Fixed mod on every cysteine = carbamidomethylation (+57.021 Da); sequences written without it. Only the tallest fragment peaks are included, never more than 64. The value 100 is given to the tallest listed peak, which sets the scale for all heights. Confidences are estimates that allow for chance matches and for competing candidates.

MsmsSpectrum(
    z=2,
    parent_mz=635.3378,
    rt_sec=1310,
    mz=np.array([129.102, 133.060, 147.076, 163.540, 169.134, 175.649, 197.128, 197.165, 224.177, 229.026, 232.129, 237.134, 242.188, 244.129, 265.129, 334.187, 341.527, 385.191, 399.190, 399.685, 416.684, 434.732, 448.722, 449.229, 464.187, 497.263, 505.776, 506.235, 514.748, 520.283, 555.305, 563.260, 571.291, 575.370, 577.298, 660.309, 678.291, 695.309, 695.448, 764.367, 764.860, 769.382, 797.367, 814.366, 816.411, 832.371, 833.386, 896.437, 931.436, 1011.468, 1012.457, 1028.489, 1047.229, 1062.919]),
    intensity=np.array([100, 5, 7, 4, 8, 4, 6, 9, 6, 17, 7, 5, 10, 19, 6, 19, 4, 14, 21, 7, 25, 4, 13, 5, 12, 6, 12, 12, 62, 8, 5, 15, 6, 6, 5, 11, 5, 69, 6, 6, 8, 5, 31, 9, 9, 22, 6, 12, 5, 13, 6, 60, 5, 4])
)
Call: KIPVHPNDHVN
Confidence in the match: high
Other candidates: n/a
Calculated monoisotopic mass: 1268.6626 Da | Intensity explained: 51% | Bonds covered: 7 of 10 | Protein's organism: Homo sapiens | Residues whose order the peaks leave open: P6-H9
Identified fragments: 133.060 -> y1; 169.134 -> internal PV-CO; 197.128 -> internal PV; 224.177 -> b2-H2O; 232.129 -> y2; 237.134 -> internal VH; 242.188 -> b2; 334.187 -> internal PVH; 416.684 -> y7++; 464.187 -> internal HPND; 506.235 -> y9-NH3++; 514.748 -> y9++; 563.260 -> internal PNDHV; 571.291 -> y10++; 575.370 -> b5; 660.309 -> internal PVHPND; 695.309 -> y6; 814.366 -> y7-H2O; 832.371 -> y7; 931.436 -> y8; 1011.468 -> y9-NH3; 1028.489 -> y9

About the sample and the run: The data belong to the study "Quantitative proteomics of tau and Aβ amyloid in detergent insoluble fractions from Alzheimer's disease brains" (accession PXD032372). This sample is of Homo sapiens origin. The sample: material: frontal cortex; clinical group: Alzheimer's disease. Proteins were cut into peptides with Lys-N. The instrument was Orbitrap Eclipse, and the fragmentation method was HCD.